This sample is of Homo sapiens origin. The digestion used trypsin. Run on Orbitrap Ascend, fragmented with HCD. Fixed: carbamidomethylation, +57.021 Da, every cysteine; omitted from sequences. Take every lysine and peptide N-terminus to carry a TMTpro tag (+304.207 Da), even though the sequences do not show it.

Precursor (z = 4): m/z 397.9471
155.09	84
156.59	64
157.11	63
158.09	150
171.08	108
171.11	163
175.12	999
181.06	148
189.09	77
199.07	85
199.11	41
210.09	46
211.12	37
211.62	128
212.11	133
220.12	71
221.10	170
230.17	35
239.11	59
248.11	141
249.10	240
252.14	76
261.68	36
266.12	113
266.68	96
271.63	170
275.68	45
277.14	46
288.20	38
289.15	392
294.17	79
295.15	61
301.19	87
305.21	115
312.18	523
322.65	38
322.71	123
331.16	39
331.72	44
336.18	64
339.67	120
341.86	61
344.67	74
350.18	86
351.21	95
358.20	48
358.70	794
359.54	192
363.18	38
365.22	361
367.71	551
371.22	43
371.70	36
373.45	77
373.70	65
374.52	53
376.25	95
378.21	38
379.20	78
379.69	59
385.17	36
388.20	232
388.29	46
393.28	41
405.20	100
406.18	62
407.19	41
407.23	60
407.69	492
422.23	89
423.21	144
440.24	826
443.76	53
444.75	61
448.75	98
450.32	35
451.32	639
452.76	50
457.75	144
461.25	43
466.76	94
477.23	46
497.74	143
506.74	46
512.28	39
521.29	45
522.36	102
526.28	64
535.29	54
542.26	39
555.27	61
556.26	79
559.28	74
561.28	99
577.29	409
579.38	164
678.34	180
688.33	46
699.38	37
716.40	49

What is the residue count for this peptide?
Residues: 10.

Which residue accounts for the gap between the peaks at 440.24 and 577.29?
The gap comes to 137.05. The residue that fits is histidine (H), residue mass 137.06.

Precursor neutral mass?
Computed: 1587.759 Da. Method: (m/z − 1.00728) × 4.

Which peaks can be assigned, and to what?
175.12 y1, 312.18 y2, 156.59 y2(2+), 440.24 y3, 577.29 y4, 289.15 y4(2+), 678.34 y5, 339.67 y5(2+), 388.20 y6(2+), 376.25 b1, 266.68 b2(2+), 350.18 b3(2+), 407.69 b4(2+), 506.74 b6(2+), 157.11 y1-18, 158.09 y1-17, 294.17 y2-18, 295.15 y2-17, 422.23 y3-18, 423.21 y3-17, 212.11 y3-17(2+), 331.16 y5-17(2+), 379.20 y6-18(2+), 379.69 y6-17(2+), 301.19 b3-98(2+), 716.40 b4-98, 358.70 b4-98(2+), 407.23 b5-98(2+), 457.75 b6-98(2+), 497.74 b6-18(2+), 526.28 b7-98(2+), 373.45 p-98(4+), 171.11 int PT-28, 199.11 int PT, 211.12 int TH-28, 221.10 int TH-18, 239.11 int TH, 266.12 int HQ, 305.21 cleaved tag, 373.70 p-98(4+) iso1

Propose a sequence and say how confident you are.
ARS[Phospho]DPTHQHR 99%

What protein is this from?
Dual specificity tyrosine-phosphorylation-regulated kinase 1A (DYRK1A, Q13627), residues 527 to 536.

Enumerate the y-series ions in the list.
y1, y2, y3, y4, y5 and y6.